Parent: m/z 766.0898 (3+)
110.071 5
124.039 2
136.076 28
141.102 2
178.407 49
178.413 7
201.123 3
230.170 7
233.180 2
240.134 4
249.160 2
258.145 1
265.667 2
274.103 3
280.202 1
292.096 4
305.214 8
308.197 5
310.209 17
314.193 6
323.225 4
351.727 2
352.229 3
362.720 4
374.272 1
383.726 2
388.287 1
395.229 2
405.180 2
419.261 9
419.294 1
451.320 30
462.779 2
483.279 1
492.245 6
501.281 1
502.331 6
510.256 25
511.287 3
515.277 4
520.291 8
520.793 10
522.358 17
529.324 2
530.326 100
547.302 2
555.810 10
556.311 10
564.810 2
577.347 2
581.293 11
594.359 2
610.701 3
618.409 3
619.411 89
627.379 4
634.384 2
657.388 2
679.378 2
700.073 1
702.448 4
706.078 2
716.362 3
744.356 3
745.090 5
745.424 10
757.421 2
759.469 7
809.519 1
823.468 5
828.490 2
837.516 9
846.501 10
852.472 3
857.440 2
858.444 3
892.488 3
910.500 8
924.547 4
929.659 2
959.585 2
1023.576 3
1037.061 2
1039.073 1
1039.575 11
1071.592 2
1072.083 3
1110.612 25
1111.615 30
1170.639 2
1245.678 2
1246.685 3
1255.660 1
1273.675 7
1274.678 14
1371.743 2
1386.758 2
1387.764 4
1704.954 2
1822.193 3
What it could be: {"[TMTpro]-PQPPLSDAYLSGM[Oxidation]PAK[TMTpro]": "near certain, 99%"}
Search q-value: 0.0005 | Organism: Homo sapiens
Explained peaks: 530.326 = b2; 619.411 = y3; 451.320 = y1; 1111.615 = b8 isotope; 136.076 = Y immonium; 1110.612 = b8; 510.256 = internal PPLSD; 310.209 = y3++; 522.358 = y2; 581.293 = internal PPLSDA; 1039.575 = b7; 846.501 = y6-CH4SO; 837.516 = b5; 910.500 = y6; 305.214 = tag ion; 759.469 = y5-CH4SO; 1273.675 = b9; 502.331 = a2; 823.468 = y5; 308.197 = internal PPL; 627.379 = b3; 702.448 = y4-CH4SO; 292.096 = internal SGM[Oxidation]; 924.547 = b6; 240.134 = internal LSG-H2O; 892.488 = y6-H2O; 201.123 = internal LS; 274.103 = internal SDA; 1023.576 = y7; 351.727 = y4-CH4SO++; 405.180 = internal LSGM[Oxidation]; 383.726 = y4++; 1245.678 = a9; 1386.758 = b10; 959.585 = y7-CH4SO; 395.229 = internal PPLS; 809.519 = a5; 1255.660 = b9-H2O; 374.272 = a1; 258.145 = internal LSG

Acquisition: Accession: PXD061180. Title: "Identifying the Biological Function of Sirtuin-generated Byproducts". Sample: Homo sapiens. Sample conditions: strain: HCT116; material: cell lysate; extract: soluble fraction after 48-58 °C heat gradient; multiplexed treatments: water control, O-acetyl-ADP-ribose, ADP-ribose, nicotinamide, NAD, AMP (1 mM each). The protease used was trypsin. The spectra come from Orbitrap Fusion Lumos, and fragmentation was by HCD.